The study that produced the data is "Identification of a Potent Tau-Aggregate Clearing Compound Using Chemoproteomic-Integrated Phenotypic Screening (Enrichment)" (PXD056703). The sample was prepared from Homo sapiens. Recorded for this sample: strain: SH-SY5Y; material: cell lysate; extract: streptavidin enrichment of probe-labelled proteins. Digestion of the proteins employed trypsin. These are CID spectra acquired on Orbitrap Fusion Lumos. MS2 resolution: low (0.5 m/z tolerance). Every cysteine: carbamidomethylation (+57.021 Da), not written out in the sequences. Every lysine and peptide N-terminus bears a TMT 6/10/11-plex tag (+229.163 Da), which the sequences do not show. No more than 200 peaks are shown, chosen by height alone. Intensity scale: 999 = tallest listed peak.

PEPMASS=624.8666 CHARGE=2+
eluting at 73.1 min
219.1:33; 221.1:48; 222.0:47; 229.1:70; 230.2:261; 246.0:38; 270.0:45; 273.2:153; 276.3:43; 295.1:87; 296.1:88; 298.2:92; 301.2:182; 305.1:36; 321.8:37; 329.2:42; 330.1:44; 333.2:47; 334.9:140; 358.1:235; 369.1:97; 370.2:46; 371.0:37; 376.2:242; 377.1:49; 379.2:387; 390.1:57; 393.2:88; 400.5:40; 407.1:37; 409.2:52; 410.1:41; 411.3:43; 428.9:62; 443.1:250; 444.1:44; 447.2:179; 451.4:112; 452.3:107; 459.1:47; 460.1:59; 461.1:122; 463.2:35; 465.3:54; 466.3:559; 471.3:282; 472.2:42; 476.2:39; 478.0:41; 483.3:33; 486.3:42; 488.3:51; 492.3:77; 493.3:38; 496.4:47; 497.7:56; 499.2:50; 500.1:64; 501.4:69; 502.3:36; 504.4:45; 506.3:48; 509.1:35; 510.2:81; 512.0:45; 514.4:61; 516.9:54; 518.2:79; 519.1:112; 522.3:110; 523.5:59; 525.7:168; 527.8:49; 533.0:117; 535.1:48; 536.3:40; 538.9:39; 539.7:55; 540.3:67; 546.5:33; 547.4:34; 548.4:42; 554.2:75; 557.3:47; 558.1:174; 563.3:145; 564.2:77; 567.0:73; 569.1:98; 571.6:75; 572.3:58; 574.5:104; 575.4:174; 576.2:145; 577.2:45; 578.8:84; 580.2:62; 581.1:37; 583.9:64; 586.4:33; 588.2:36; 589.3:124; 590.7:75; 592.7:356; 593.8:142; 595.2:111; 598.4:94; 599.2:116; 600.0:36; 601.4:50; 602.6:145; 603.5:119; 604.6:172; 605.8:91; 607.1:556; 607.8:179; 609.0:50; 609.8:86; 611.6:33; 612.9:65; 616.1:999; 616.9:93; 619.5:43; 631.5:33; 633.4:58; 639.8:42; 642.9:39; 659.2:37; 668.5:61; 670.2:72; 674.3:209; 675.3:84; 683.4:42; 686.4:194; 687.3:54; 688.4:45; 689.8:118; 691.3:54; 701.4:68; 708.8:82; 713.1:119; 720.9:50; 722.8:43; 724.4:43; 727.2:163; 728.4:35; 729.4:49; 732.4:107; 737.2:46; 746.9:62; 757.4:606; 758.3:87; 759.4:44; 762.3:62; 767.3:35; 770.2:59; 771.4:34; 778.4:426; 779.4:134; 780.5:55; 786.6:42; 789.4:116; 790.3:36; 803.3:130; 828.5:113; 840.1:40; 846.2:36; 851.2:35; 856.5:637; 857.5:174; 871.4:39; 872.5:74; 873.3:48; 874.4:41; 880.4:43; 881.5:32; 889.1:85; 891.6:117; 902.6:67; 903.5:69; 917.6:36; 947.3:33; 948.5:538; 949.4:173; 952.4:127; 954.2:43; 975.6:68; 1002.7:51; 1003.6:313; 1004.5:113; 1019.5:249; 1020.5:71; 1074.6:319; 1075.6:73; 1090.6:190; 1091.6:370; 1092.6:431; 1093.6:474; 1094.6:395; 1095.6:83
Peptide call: AGISQAVFAR
Assignment confidence: almost certain
Theoretical neutral mass: 1247.7189 Da | Error: -0.2 ppm | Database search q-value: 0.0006 | From protein: DNA-binding protein SATB1 (SATB1, Q01826) | Position in protein: 386-395
Assigned peaks: 616.1: p-H2O 2+, 856.5: b7, 757.4: b6, 948.5: y9, 778.4: y7, 1074.6: b9, 1003.6: b8, 471.3: b3, 358.1: b2, 674.3: y6-NH3, 686.4: b5, 301.2: b1, 857.5: b7 isotope, 949.4: y9 isotope, 273.2: a1, 563.3: y5, 779.4: y7 isotope, 891.6: y8, 1004.5: b8 isotope, 393.2: y3, 758.3: b6 isotope, 675.3: y6-NH3 isotope, 492.3: y4, 1075.6: b9 isotope, 540.3: b4-H2O, 691.3: y6, 687.3: b5 isotope, 472.2: b3 isotope